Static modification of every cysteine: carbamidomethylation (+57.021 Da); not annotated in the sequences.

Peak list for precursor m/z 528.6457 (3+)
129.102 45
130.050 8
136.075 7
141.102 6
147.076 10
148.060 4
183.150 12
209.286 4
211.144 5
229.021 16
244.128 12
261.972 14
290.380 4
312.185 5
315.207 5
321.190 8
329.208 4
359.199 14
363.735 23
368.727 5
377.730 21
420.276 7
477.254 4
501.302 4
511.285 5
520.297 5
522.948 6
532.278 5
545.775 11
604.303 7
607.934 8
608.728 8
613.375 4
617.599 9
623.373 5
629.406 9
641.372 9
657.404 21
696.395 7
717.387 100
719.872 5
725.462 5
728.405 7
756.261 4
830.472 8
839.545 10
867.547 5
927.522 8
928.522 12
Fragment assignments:
717.387,y7
359.199,y7(2+)
830.472,y8
927.522,y9
728.405,y14(2+)
657.404,b6
329.208,b6(2+)
377.730,b7(2+)
867.547,b8
532.278,y5-NH3
641.372,y13-H2O(2+)
368.727,b7-H2O(2+)
629.406,a6
839.545,a8
Suggested sequence: KRSATLPLPARSSSL - good, 90%
Elemental formula: C68H122N22O21; Error: -0.1 ppm; Explained intensity: 43%; Backbone bonds with an ion: 4 of 14; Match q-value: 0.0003; Organism: Homo sapiens; Neutral mass: 1582.915 Da; Stretches of unproven order: R2-L6, P9-L15

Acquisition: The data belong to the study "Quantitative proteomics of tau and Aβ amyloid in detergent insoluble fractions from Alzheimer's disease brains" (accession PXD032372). This sample is of Homo sapiens origin. Recorded for this sample: material: frontal cortex; clinical group: Alzheimer's disease. Digestion enzyme: Lys-N. MS/MS on Orbitrap Eclipse, fragmentation by HCD.